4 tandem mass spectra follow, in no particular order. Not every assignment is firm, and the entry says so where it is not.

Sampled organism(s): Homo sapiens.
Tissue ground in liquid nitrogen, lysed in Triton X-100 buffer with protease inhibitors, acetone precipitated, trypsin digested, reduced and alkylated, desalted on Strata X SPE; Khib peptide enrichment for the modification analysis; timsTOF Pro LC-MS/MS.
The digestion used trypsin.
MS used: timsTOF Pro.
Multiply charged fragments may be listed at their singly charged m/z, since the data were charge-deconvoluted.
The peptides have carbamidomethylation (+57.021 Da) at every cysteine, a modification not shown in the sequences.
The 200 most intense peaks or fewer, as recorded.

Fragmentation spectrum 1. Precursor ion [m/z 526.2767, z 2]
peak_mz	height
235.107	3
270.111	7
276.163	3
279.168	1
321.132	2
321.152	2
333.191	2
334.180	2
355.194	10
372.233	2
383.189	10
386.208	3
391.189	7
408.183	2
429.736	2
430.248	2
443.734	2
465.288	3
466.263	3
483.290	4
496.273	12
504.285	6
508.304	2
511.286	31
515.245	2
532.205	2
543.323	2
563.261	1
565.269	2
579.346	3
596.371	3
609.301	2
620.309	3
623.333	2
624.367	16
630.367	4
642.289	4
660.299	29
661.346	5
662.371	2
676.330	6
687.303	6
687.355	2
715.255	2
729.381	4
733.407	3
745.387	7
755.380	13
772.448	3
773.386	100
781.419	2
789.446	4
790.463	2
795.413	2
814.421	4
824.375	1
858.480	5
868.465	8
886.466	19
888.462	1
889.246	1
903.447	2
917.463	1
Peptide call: DFKPGDLIF, confident
Mass error: +0.2 ppm; Organism: Homo sapiens; Neutral mass: 1050.539 Da
Fragment annotation:
m/z 235.107: a2
m/z 279.168: y2
m/z 383.189: internal PGDL
m/z 391.189: b3
m/z 443.734: b8^2
m/z 496.273: internal PGDLI
m/z 642.289: b6-H2O
m/z 660.299: b6
m/z 661.346: y6
m/z 745.387: a7
m/z 755.380: b7-H2O
m/z 773.386: b7
m/z 789.446: y7
m/z 868.465: b8-H2O
m/z 886.466: b8

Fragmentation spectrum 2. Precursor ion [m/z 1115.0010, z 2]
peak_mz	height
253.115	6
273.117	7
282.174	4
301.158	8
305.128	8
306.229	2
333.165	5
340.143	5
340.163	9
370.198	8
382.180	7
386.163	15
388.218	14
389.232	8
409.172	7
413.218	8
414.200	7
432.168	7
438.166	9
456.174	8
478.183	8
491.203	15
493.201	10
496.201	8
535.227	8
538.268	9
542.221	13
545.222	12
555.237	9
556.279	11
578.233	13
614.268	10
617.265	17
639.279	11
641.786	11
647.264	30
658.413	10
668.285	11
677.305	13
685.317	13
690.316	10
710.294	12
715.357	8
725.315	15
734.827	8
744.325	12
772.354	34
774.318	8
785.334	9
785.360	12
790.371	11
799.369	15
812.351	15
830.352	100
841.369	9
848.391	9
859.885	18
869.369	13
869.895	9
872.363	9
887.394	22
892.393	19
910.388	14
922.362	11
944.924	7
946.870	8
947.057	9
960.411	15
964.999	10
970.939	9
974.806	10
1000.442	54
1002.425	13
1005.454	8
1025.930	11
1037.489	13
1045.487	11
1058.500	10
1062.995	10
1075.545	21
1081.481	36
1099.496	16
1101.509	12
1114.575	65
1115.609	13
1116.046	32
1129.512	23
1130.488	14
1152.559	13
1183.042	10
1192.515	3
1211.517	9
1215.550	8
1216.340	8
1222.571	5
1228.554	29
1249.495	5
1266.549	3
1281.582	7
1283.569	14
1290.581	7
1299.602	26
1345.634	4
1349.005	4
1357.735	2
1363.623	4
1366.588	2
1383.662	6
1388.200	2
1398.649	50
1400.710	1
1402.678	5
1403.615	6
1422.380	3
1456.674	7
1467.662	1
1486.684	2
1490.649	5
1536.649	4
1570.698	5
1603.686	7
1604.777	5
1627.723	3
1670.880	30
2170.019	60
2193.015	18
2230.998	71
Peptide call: none found
Neutral mass: 2227.987 Da

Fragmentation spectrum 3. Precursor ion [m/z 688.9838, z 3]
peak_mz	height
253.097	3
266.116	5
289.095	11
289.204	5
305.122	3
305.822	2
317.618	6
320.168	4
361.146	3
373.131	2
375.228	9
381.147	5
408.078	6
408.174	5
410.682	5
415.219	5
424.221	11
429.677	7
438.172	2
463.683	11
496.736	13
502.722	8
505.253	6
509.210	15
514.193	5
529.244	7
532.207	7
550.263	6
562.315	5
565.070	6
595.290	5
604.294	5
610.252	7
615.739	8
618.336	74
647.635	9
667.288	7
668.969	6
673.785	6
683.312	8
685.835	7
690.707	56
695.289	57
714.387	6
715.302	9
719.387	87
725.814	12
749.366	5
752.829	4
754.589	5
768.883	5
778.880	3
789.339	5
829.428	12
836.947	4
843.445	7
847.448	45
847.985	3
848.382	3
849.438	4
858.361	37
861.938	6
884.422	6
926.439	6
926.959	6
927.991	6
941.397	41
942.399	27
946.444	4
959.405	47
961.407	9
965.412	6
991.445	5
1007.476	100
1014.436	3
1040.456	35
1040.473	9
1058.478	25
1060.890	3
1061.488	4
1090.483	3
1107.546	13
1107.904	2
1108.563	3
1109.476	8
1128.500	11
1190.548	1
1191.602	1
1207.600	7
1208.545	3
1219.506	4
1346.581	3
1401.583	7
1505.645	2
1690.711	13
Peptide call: HQN[+0.9840]QWYTVCQTGWSLR, tentative; alternatively HQ[+0.9840]NQWYTVCQTGWSLR, doubtful; alternatively HQNQ[+0.9840]WYTVCQTGWSLR, doubtful
Localization is not certain.
Organism: Homo sapiens; Neutral mass: 2063.930 Da
Fragment annotation (best match):
m/z 289.095: internal CQ
m/z 375.228: y3
m/z 381.147: b3
m/z 415.219: y7-H2O^2
m/z 424.221: y7^2
m/z 429.677: b6^2
m/z 509.210: b4
m/z 595.290: y10-H2O^2
m/z 604.294: y10^2
m/z 618.336: y5
m/z 673.785: b10^2
m/z 683.312: p-NH3^3
m/z 685.835: y11^2
m/z 695.289: b5
m/z 715.302: b11-H2O^2
m/z 719.387: y6
m/z 752.829: b12^2
m/z 778.880: y12^2
m/z 829.428: y7-H2O
m/z 847.448: y7
m/z 858.361: b6
m/z 941.397: b7-H2O
m/z 942.399: b7-H2O isotope
m/z 959.405: b7
m/z 1007.476: y8
m/z 1040.456: b8-H2O
m/z 1058.478: b8
m/z 1190.548: y10-NH3
m/z 1207.600: y10
m/z 1346.581: b10
m/z 1690.711: b13

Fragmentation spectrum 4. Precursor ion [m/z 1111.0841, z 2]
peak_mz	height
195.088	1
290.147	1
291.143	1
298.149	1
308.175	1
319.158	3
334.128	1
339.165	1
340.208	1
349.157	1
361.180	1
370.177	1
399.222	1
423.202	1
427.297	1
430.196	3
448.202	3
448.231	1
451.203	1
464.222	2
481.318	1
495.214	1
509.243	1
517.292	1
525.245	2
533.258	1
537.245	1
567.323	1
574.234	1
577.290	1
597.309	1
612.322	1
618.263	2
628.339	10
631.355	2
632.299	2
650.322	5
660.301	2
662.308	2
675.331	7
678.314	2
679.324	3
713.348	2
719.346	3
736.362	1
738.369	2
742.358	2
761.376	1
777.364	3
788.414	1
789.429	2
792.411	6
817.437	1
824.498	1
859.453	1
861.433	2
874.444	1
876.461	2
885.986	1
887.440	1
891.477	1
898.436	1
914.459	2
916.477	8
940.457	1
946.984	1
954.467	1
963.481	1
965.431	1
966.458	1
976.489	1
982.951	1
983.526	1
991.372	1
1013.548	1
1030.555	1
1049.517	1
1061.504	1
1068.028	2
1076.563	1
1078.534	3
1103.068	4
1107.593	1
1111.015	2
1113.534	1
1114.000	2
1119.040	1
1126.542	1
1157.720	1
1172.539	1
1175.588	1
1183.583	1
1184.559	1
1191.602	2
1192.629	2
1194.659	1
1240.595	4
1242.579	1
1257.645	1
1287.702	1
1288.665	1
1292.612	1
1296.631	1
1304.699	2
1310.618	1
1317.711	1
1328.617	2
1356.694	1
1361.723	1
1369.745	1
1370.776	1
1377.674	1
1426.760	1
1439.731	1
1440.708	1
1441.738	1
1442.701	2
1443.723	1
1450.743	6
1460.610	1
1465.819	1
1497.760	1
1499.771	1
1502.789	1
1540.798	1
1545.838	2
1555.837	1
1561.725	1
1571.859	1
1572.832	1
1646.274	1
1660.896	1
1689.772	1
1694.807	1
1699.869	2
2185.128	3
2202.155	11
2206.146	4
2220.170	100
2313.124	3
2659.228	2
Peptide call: GHLDNISNNLLIGAINIEN[+0.9840]GK via the M+1 peak, leaning
Neutral mass: 2220.154 Da (M+1 peak)
Fragment annotation:
m/z 195.088: b2
m/z 308.175: b3
m/z 319.158: y3
m/z 423.202: b4
m/z 430.196: y4-H2O
m/z 448.202: y4
m/z 509.243: a5
m/z 537.245: b5
m/z 650.322: b6
m/z 675.331: y6
m/z 719.346: b7-H2O
m/z 788.414: y7
m/z 859.453: y8
m/z 916.477: y9
m/z 965.431: b9
m/z 1013.548: y19^2
m/z 1061.504: b10-NH3
m/z 1078.534: b10
m/z 1191.602: b11
m/z 1304.699: b12
m/z 1361.723: b13
m/z 1369.745: y13
m/z 1465.819: y14-H2O
m/z 1545.838: b15
m/z 2220.170: p